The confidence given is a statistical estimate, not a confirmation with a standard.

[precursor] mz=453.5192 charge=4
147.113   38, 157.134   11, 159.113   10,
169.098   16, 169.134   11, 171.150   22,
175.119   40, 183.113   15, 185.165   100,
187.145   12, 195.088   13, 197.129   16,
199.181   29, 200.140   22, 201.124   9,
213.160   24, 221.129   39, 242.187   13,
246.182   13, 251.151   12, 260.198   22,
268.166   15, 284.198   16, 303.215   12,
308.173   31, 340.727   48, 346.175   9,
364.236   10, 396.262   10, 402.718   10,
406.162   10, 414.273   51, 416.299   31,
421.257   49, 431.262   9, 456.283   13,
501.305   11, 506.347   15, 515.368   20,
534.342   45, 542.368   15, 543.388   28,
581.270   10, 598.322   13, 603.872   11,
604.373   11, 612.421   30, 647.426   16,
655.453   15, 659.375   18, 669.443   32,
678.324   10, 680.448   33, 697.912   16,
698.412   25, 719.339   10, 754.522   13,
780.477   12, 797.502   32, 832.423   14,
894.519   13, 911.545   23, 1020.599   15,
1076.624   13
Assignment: [+57.0215]-LVVSTIMVNQGPVLKR
Certainty: 35%
Also possible: LVVSTIM[+57.0215]VNQGPVLKR (prob. 25%)
The site of the modification is ambiguous.
Neutral mass: 1810.048 Da
Peak labels under the best match: 175.119 -> y1, 200.140 -> y3-NH3^2, 242.187 -> a2, 303.215 -> y2, 416.299 -> y3, 456.283 -> b4, 515.368 -> y4, 612.421 -> y5, 669.443 -> y6, 780.477 -> y7-NH3, 797.502 -> y7, 894.519 -> y8-NH3, 911.545 -> y8

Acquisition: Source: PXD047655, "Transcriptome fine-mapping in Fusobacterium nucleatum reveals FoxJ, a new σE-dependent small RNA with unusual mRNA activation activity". organism=Fusobacterium nucleatum subsp. nucleatum ATCC 23726. Sample details: strain: ATCC 23726; material: cells; genome: NZ_CP028109.1. Cleaved with trypsin. MS instrument: Orbitrap Fusion | fragmentation: HCD.